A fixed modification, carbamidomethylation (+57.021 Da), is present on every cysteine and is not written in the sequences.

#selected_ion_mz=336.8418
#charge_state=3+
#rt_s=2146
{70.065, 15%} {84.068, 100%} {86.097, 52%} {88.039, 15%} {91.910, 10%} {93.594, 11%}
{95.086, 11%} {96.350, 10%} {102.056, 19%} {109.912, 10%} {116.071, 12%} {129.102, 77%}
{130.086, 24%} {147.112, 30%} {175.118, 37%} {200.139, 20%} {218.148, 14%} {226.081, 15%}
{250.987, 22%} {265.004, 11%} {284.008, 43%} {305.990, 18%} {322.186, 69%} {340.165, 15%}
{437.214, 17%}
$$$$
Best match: KVQESDFR
Match confidence: 90%
PTMs: none
Molecular formula: C43H69N13O15
Calculated mass: 1007.5036 Da
Precursor error: -0.0 ppm
Explained intensity: 23%
Bond coverage: 3 of 7
Taxon: Streptococcus pneumoniae
Neutral mass: 1007.504 Da
Stretches of unproven order: K1-S5
Annotated peaks:
* 322.186 = y2
* 175.118 = y1
* 102.056 = imm E
* 437.214 = y3
* 88.039 = imm D

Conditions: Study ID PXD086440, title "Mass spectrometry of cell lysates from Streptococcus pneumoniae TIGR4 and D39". Species in the dataset: Streptococcus pneumoniae TIGR4 and Streptococcus pneumoniae D39. Conditions of this sample: strain: D39; genotype: wild type; material: cell lysate; extract: size-exclusion fractions 4-5, >10 kDa, SDS-PAGE band. Digestion protease: trypsin. Tandem mass spectra were obtained on Q Exactive HF.